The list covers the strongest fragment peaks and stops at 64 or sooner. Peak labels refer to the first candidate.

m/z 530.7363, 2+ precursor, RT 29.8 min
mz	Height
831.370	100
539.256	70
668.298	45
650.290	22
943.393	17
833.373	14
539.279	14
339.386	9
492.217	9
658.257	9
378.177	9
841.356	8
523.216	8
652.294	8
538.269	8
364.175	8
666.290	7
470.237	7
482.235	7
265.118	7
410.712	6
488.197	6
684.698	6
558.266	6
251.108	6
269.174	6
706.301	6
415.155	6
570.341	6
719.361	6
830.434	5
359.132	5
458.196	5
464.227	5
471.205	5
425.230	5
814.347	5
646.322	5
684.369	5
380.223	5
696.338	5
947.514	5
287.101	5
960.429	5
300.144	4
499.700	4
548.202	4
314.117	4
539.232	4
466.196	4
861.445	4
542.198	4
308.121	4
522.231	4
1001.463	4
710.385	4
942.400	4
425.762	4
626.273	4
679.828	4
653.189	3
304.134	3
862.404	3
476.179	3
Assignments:
mz,ion
482.24,y4
539.26,y5 +G
668.30,y6 +E
831.37,y7 +Y
378.18,y3-NH3
464.23,y4-H2O
650.29,y6-H2O
814.35,y7-NH3
942.40,y8-NH3
471.21,y8-H2O++
522.23,prec-NH3++
308.12,internal SGY
Assignment: TQYEGSGYR
Assignment confidence: 99%
Close rivals: none in contention
Modified residues: none
Formula: C45H65N13O17
Calculated mass: 1059.4621 Da
Intensity explained: 47%
Bond coverage: 4 of 8
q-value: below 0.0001
From protein: Lanosterol synthase erg7 (erg7, Q10231)
Location: 423-431
Species: Schizosaccharomyces pombe
Order not fixed by the main ion series: T1-Q2, S6-R9

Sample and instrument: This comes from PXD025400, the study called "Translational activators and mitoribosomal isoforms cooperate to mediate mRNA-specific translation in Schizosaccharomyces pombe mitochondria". Source species: Schizosaccharomyces pombe 927. Conditions of this sample: material: mitochondria; extract: anti-cMyc immunoprecipitate. Enzyme used for proteolysis: trypsin. Measurements were performed with timsTOF Pro as the instrument.